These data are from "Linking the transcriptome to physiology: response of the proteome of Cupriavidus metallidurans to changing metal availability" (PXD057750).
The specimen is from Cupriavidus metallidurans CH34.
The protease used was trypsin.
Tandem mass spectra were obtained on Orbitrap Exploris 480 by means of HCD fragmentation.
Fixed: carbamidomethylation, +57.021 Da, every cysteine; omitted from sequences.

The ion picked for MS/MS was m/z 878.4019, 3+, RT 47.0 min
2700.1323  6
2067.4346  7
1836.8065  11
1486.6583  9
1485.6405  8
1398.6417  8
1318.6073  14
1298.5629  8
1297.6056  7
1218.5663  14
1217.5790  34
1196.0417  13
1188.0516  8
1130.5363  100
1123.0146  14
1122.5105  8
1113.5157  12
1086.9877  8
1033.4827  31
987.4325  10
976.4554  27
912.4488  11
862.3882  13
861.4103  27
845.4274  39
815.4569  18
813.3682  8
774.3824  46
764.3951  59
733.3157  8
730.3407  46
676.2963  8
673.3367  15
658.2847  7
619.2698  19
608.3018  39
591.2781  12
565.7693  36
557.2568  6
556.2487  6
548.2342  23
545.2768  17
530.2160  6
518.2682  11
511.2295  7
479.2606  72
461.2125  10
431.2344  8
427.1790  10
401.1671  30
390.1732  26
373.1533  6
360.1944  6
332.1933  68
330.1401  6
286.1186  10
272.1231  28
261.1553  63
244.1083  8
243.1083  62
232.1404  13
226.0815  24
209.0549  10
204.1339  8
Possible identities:
- NQFAAGAHGPNSYTSPGMATQNAQGR: secure
PTMs: none
Molecular formula: C109H165N37O38S
Monoisotopic mass: 2632.1837 Da
Precursor mass error: +0.1 ppm
Backbone bonds with an ion: 17 of 25
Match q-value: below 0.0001
Source protein: Uncharacterized protein (Rmet_1714, Q1LMN1)
Neutral mass: 2632.184 Da
Peak identities:
2700.1323  6 [n/a]
2067.4346  7 [n/a]
1836.8065  11 [y18]
1486.6583  9 [b15-NH3]
1485.6405  8 [b15-H2O]
1398.6417  8 [n/a]
1318.6073  14 [y13]
1298.5629  8 [b13-NH3]
1297.6056  7 [n/a]
1218.5663  14 [n/a]
1217.5790  34 [y12]
1196.0417  13 [y24²⁺]
1188.0516  8 [n/a]
1130.5363  100 [y11]
1123.0146  14 [y23²⁺ 13C]
1122.5105  8 [y23²⁺]
1113.5157  12 [y11-NH3]
1086.9877  8 [y22²⁺]
1033.4827  31 [y10]
987.4325  10 [y19²⁺]
976.4554  27 [y9]
912.4488  11 [n/a]
862.3882  13 [n/a]
861.4103  27 [n/a]
845.4274  39 [y8]
815.4569  18 [n/a]
813.3682  8 [n/a]
774.3824  46 [y7]
764.3951  59 [n/a]
733.3157  8 [n/a]
730.3407  46 [n/a]
676.2963  8 [n/a]
673.3367  15 [y6]
658.2847  7 [b13²⁺]
619.2698  19 [n/a]
608.3018  39 [n/a]
591.2781  12 [n/a]
565.7693  36 [y11²⁺]
557.2568  6 [y11-NH3²⁺]
556.2487  6 [n/a]
548.2342  23 [n/a]
545.2768  17 [y5]
530.2160  6 [n/a]
518.2682  11 [n/a]
511.2295  7 [n/a]
479.2606  72 [n/a]
461.2125  10 [b4]
431.2344  8 [y4]
427.1790  10 [n/a]
401.1671  30 [n/a]
390.1732  26 [b3]
373.1533  6 [b3-NH3]
360.1944  6 [y3]
332.1933  68 [n/a]
330.1401  6 [n/a]
286.1186  10 [int. PGM]
272.1231  28 [n/a]
261.1553  63 [n/a]
244.1083  8 [n/a]
243.1083  62 [b2]
232.1404  13 [y2]
226.0815  24 [b2-NH3]
209.0549  10 [n/a]
204.1339  8 [n/a]